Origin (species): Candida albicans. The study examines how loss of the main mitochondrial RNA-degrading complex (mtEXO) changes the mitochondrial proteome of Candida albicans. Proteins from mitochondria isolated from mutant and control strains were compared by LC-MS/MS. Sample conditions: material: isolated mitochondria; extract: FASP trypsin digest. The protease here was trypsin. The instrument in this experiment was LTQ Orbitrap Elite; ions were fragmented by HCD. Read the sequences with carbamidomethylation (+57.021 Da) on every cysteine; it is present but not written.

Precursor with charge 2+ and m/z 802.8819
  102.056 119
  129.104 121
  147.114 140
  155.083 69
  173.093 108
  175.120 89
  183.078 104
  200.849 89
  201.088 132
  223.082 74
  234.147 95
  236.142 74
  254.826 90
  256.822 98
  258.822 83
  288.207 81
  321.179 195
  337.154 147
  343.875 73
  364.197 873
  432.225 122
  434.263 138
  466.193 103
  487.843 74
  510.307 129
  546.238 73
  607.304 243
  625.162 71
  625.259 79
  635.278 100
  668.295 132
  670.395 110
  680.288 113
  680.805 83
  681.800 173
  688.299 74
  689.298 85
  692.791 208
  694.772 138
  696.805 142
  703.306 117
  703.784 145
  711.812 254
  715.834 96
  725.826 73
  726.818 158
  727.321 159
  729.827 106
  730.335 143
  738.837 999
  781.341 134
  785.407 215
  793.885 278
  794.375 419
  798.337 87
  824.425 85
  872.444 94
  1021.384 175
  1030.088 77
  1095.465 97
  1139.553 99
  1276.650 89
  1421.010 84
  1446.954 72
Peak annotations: 147.114 y1+, 234.147 y2+, 321.179 y3+, 434.263 y4+, 670.395 y6+, 201.088 b2+, 729.827 b14++, 129.104 y1-H2O+, 183.078 b2-H2O+, 102.056 a1+, 173.093 a2+, 794.375 precursor-NH3++, 730.335 b14++ M+1
Candidate peptides:
  EAESSTQSN(+0.98)HVISSK - 0.90
Modifications: deamidation on N9
Molecular formula: C64H105N19O29
Theoretical neutral mass: 1603.7326 Da
Precursor mass error: +10.4 ppm
Matched intensity: 20%
Cleavages seen: 6 of 14